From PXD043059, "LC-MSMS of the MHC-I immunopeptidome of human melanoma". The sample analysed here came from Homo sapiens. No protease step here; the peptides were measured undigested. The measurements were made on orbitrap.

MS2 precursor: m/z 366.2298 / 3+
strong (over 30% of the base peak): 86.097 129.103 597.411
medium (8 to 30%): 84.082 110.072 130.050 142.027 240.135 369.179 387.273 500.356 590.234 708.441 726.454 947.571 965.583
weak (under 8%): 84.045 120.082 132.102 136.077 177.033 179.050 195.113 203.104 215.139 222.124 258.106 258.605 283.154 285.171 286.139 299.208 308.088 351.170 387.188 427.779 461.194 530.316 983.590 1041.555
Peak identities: 132.102 (y1 +I) | 387.273 (y3 +RV) | 500.356 (y4 +L) | 597.411 (y5 +P) | 299.208 (y5++) | 726.454 (y6 +E) | 427.779 (y7++ +K) | 983.590 (y8 +E) | 965.583 (b8) | 708.441 (y6-H2O) | 947.571 (b8-H2O) | 215.139 (a2) | 369.179 (internal EKE-H2O) | 387.188 (internal EKE) | 84.045 (imm E-H2O) | 84.082 (imm K-NH3) | 86.097 (imm L/I)
First choice: LEKEPLRVI (99%)
Mods: none
Theoretical neutral mass: 1095.6652 Da
Explained intensity: 62%
Source protein: Pleckstrin homology domain-containing family A member 1 (PLEKHA1, Q9HB21)
Residues: 227-235
Taxon: Homo sapiens
Observed mass: 1095.668 Da
Stretches of unproven order: R7-V8